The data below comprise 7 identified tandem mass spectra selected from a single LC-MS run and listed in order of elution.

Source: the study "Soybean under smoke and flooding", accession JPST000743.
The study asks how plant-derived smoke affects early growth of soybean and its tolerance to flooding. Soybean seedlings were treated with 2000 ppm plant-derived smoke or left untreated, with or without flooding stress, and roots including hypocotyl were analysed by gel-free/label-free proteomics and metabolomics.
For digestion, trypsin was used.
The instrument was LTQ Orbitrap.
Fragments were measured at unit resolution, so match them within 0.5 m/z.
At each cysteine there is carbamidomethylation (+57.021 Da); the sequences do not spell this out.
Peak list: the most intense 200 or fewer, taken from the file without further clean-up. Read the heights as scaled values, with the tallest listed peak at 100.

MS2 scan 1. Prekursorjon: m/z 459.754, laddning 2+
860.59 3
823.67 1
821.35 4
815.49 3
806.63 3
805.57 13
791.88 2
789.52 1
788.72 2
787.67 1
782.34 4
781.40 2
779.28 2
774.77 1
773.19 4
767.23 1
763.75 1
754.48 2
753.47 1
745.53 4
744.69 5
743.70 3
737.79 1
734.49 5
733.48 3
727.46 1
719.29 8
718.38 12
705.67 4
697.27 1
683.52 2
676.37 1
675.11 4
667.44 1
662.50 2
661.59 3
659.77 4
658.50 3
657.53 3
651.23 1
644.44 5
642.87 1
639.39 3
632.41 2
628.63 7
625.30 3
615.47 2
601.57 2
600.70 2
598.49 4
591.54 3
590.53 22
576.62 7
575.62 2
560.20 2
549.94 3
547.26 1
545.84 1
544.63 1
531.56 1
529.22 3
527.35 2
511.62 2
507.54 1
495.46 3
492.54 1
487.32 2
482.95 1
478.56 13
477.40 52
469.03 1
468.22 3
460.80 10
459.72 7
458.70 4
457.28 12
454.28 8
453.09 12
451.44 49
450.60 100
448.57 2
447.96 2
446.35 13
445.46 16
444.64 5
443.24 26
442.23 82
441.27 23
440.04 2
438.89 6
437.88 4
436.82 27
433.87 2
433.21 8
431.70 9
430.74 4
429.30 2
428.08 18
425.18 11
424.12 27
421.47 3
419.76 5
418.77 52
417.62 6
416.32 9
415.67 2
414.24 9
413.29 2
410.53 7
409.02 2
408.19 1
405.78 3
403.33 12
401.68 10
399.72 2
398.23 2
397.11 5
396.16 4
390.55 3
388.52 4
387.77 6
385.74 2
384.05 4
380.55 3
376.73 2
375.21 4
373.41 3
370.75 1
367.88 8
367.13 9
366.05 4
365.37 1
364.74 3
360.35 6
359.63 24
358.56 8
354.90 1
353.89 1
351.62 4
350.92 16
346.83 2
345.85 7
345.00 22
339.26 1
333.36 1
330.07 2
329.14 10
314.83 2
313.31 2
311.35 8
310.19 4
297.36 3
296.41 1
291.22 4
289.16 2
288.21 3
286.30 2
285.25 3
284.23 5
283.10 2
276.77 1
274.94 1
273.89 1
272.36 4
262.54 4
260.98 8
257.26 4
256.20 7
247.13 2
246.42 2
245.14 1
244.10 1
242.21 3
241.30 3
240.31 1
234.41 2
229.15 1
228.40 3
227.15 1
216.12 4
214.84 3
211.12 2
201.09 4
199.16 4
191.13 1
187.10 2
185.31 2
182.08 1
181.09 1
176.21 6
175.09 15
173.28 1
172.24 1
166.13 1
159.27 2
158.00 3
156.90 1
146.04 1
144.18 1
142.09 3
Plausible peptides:
1. ISQISQSR	0.99
Neutral mass: 917.493 Da
Interpreted peaks: y1 = 175.09; y4 = 477.40; y6 = 718.38; y6++ = 359.63; y7++ = 403.33; b2 = 201.09; b3 = 329.14; b4 = 442.23; b5 = 529.22; b6-H2O = 639.39; a4 = 414.24; precursor-H2O++ = 450.60; b4 isotope = 443.24; y4 isotope = 478.56

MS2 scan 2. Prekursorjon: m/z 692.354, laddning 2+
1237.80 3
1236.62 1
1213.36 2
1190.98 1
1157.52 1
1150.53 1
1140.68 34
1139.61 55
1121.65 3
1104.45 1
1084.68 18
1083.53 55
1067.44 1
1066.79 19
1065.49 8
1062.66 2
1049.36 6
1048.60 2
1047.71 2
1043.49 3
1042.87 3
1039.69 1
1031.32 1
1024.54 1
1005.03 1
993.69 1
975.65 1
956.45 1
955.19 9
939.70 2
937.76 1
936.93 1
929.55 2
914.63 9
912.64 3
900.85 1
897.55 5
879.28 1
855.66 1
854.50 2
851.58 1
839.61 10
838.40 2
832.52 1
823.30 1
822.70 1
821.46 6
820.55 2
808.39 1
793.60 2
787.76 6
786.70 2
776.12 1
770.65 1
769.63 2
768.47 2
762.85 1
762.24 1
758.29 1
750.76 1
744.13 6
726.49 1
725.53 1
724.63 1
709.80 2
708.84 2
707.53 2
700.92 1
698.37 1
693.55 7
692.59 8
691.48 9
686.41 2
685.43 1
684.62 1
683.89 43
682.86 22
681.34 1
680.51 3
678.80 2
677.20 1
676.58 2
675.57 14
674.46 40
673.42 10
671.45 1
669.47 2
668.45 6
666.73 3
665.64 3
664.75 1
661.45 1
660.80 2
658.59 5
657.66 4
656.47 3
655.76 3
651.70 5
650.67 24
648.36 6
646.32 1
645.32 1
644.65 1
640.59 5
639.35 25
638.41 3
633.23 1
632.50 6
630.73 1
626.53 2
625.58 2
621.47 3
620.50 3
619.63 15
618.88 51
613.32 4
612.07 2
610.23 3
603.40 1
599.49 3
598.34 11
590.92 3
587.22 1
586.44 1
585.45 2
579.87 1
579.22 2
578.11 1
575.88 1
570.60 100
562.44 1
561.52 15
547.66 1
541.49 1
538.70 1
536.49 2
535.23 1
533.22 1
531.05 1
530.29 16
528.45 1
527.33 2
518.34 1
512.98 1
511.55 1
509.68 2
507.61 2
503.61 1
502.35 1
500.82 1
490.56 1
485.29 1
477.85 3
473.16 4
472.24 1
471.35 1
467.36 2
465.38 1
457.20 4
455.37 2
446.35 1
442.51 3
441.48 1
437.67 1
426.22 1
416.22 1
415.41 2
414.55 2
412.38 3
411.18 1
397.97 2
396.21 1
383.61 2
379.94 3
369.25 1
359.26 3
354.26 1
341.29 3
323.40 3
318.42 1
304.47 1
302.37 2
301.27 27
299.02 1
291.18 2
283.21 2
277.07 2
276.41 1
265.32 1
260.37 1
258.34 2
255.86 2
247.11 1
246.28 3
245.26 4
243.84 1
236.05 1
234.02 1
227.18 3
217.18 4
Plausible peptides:
1. FPPQQQQTQPGK	0.99
Neutral mass: 1382.693 Da
Interpreted peaks: y3 = 301.27; y5 = 530.29; y8 = 914.63; y10 = 1139.61; y10++ = 570.60; y11++ = 618.88; b2 = 245.26; b5 = 598.34; b7 = 854.50; b9 = 1083.53; y8-NH3 = 897.55; y10-H2O = 1121.65; y10-H2O++ = 561.52; b2-H2O = 227.18; b9-H2O = 1065.49; a2 = 217.18; b5 isotope = 599.49; b7 isotope = 855.66; b9 isotope = 1084.68; y10 isotope = 1140.68

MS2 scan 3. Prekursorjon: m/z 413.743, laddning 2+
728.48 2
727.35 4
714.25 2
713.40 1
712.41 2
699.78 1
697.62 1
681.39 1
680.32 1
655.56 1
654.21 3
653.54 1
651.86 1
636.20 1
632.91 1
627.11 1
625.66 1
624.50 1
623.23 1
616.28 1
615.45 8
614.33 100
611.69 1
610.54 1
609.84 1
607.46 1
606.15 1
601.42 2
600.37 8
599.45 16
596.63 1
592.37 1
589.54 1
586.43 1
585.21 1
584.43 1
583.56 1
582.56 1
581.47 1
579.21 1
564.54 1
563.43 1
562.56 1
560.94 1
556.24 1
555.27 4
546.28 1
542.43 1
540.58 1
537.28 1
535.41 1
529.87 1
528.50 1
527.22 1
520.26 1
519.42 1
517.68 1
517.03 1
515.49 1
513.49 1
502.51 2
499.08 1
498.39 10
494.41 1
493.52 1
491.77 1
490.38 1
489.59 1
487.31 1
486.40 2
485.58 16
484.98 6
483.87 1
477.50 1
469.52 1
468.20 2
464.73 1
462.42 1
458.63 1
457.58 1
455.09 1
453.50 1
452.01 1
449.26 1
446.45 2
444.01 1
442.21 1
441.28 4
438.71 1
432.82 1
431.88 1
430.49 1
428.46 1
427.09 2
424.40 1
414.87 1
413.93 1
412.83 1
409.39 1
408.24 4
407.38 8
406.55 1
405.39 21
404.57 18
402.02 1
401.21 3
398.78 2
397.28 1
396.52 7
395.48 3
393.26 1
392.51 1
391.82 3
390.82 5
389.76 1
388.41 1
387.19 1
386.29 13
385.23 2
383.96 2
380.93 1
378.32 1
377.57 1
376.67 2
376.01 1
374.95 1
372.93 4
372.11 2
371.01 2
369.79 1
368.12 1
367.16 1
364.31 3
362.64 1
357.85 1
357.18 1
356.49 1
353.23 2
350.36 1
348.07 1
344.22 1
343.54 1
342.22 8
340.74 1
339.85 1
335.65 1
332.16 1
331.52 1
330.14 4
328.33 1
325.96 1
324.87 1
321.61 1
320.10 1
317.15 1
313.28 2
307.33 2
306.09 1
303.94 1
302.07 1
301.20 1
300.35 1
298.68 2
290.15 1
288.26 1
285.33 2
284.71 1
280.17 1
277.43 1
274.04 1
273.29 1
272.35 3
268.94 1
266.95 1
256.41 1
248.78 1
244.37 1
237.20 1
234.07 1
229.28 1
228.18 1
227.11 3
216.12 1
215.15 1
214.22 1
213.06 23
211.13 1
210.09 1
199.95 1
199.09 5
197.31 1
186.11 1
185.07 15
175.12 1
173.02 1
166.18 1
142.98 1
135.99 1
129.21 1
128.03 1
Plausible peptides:
1. VLEVNPR	0.98
Neutral mass: 825.471 Da
Interpreted peaks: y2 = 272.35; y3 = 386.29; y4 = 485.58; y5 = 614.33; y6 = 727.35; y6++ = 364.31; b2 = 213.06; b3 = 342.22; b4 = 441.28; b5 = 555.27; a2 = 185.07; precursor-H2O++ = 404.57; y3 isotope = 387.19; b4 isotope = 442.21; y4 isotope = 486.40; b5 isotope = 556.24; y5 isotope = 615.45; y6 isotope = 728.48

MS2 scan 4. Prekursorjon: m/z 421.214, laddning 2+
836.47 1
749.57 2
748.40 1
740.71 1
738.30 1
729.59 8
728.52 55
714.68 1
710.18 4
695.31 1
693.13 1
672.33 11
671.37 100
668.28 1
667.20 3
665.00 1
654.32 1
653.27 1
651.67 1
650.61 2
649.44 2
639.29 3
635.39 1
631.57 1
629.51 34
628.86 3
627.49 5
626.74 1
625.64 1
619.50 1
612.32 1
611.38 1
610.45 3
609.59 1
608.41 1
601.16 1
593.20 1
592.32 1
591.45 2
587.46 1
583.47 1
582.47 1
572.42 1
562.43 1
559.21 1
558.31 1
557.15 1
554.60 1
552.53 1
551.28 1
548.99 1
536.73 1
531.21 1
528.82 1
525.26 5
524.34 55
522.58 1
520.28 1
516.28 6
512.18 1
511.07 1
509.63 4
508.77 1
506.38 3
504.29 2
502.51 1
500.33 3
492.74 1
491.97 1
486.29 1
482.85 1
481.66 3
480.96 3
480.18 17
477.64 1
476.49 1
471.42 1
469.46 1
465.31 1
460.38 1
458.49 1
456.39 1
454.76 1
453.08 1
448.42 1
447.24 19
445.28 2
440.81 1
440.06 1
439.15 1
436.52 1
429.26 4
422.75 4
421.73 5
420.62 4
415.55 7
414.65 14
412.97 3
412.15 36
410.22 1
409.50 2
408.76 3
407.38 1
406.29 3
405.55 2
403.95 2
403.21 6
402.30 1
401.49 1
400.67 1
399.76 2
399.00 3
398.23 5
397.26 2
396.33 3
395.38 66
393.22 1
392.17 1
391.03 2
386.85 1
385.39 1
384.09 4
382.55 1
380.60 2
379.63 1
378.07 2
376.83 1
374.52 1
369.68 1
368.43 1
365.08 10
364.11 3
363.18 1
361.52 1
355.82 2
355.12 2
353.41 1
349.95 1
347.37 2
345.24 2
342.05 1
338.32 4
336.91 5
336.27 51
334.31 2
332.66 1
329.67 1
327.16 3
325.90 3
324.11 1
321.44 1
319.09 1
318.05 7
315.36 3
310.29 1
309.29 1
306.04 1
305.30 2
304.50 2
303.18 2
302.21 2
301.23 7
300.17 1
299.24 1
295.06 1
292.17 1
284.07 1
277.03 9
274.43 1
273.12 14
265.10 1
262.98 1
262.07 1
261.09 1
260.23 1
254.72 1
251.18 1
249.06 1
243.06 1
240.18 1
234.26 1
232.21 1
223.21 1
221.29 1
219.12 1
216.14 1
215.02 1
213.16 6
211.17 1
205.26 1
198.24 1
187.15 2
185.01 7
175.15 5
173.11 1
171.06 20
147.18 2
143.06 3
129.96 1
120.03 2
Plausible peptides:
1. LGFEGYR	0.99
Neutral mass: 840.413 Da
Interpreted peaks: y1 = 175.15; y2 = 338.32; y3 = 395.38; y4 = 524.34; y5 = 671.37; y5++ = 336.27; y6 = 728.52; y6++ = 365.08; b2 = 171.06; b4 = 447.24; b6 = 667.20; b4-H2O = 429.26; a2 = 143.06; precursor-H2O++ = 412.15; immonium F = 120.03; y3 isotope = 396.33; b4 isotope = 448.42; y4 isotope = 525.26; b6 isotope = 668.28; y5 isotope = 672.33; y6 isotope = 729.59

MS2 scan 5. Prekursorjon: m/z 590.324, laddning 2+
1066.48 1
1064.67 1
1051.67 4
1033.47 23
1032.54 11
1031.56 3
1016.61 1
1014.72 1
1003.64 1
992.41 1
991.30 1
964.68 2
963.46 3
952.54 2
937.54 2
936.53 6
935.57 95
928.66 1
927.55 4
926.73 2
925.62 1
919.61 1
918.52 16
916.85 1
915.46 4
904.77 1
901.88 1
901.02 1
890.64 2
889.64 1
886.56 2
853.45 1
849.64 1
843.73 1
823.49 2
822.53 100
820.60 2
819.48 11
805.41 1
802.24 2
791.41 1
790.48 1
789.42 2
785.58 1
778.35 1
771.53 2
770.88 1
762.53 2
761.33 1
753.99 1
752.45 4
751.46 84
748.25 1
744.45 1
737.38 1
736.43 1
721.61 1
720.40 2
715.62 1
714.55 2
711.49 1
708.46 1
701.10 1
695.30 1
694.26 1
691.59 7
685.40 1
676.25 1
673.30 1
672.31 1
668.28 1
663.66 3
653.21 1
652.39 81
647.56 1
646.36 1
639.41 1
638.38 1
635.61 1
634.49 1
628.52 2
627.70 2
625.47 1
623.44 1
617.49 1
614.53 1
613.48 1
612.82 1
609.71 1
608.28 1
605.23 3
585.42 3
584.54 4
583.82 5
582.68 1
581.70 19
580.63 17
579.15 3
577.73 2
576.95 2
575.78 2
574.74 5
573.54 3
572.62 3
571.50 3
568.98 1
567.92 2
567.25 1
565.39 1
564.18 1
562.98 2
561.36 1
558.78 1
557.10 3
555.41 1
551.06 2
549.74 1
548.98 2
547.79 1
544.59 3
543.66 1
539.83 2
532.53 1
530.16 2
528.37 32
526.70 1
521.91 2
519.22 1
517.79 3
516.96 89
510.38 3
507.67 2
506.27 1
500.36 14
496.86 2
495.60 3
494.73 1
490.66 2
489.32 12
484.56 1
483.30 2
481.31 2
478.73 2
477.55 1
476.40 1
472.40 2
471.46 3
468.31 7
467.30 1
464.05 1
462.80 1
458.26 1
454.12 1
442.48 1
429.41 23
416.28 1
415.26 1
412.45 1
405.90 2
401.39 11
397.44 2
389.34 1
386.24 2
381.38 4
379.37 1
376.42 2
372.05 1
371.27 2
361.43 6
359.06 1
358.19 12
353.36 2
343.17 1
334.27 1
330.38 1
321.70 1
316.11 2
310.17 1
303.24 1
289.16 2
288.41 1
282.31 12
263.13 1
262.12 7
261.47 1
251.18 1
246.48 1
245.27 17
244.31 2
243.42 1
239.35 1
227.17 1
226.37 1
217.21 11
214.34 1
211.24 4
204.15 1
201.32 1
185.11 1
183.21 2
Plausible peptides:
1. FPLAVYQVDK	0.99
Neutral mass: 1178.633 Da
Interpreted peaks: y2 = 262.12; y3 = 361.43; y4 = 489.32; y5 = 652.39; y6 = 751.46; y7 = 822.53; y8 = 935.57; y9 = 1032.54; y9++ = 516.96; b2 = 245.27; b3 = 358.19; b4 = 429.41; b5 = 528.37; b6 = 691.59; b7 = 819.48; b8 = 918.52; b9 = 1033.47; b5-H2O = 510.38; a2 = 217.21; a4 = 401.39; a5 = 500.36; precursor-H2O++ = 581.70; b3 isotope = 359.06; y5 isotope = 653.21; y6 isotope = 752.45; b7 isotope = 820.60; y7 isotope = 823.49; b8 isotope = 919.61; y8 isotope = 936.53

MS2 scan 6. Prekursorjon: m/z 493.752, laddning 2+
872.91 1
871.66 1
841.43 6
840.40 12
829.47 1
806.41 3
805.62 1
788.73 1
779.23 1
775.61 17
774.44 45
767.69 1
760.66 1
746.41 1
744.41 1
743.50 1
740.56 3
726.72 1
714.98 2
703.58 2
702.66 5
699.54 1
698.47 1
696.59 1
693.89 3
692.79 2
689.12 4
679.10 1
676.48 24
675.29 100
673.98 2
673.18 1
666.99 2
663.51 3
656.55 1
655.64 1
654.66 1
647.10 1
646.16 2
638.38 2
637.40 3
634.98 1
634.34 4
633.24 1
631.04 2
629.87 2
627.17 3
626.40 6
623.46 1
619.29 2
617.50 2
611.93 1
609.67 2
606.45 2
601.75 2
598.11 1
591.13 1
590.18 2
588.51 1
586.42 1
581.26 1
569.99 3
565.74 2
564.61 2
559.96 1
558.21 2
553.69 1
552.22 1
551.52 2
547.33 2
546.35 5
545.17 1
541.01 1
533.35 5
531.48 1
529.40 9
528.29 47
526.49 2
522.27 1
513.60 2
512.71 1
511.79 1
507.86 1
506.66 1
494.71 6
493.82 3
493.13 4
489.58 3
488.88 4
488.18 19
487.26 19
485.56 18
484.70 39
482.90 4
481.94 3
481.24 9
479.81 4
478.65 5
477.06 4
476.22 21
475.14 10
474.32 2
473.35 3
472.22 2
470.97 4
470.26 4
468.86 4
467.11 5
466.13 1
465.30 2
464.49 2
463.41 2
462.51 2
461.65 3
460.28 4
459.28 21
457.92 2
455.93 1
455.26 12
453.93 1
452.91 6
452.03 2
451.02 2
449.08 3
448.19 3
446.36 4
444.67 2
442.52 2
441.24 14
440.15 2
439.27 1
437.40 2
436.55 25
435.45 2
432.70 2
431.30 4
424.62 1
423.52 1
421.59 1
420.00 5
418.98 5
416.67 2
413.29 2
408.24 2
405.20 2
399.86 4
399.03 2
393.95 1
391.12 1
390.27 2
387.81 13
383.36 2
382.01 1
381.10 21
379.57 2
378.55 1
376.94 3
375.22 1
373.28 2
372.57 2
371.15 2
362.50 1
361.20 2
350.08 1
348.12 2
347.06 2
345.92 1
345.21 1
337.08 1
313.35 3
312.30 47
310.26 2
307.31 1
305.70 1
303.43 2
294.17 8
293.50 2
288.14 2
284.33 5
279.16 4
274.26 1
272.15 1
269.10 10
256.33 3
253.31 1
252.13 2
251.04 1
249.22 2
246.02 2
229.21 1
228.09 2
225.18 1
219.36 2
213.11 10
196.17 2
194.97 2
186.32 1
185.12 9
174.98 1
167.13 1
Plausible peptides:
1. DPVFSFFK	0.99
Neutral mass: 985.489 Da
Interpreted peaks: y3 = 441.24; y4 = 528.29; y5 = 675.29; y6 = 774.44; y6++ = 387.81; y7++ = 436.55; b2 = 213.11; b3 = 312.30; b4 = 459.28; b5 = 546.35; b7 = 840.40; a2 = 185.12; y2 or b3-H2O = 294.17; precursor-H2O++ = 484.70; b4 isotope = 460.28; y4 isotope = 529.40; b5 isotope = 547.33; y5 isotope = 676.48; y6 isotope = 775.61; b7 isotope = 841.43

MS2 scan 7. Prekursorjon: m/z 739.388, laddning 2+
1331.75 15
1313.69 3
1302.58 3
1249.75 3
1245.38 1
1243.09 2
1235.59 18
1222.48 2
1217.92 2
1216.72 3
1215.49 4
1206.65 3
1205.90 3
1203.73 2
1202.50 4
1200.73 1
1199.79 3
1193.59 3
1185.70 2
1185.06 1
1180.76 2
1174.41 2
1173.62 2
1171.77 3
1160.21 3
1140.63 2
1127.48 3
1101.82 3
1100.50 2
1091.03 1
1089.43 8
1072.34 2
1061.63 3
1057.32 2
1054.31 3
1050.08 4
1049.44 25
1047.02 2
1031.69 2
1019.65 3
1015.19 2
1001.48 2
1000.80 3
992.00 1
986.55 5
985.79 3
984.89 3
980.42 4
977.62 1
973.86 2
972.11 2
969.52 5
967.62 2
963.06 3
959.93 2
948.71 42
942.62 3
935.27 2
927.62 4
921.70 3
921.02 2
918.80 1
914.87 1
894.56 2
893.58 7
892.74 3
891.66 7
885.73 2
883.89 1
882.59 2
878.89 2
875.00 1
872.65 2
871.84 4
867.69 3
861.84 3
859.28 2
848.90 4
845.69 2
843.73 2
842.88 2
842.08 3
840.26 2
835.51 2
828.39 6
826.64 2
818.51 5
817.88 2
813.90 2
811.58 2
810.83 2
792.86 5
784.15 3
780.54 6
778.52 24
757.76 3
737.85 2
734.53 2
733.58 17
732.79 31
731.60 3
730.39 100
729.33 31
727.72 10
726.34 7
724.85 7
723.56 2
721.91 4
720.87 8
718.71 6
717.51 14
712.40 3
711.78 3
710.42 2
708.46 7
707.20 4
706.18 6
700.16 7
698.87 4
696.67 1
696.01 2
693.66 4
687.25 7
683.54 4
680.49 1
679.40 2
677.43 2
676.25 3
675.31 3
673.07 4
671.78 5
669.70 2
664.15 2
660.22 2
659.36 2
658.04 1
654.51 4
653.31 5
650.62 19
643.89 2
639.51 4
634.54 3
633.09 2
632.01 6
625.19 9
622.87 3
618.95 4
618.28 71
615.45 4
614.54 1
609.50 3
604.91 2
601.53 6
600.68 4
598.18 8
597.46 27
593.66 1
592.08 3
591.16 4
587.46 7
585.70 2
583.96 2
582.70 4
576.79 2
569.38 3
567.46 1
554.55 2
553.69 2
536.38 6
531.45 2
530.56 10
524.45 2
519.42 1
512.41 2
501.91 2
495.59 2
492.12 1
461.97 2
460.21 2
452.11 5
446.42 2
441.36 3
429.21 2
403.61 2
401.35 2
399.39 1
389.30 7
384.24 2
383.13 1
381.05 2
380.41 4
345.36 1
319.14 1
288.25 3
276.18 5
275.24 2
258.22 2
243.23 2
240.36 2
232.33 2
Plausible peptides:
1. LEWTGLQNFLEK	0.99
Neutral mass: 1476.761 Da
Interpreted peaks: y2 = 276.18; y3 = 389.30; y4 = 536.38; y5 = 650.62; y6 = 778.52; y7 = 891.66; y8 = 948.71; y9 = 1049.44; y10 = 1235.59; y10++ = 618.28; b2 = 243.23; b4 = 530.56; b5 = 587.46; b8 = 942.62; b11 = 1331.75; b5-H2O = 569.38; precursor-H2O++ = 730.39; b4 isotope = 531.45; y7 isotope = 892.74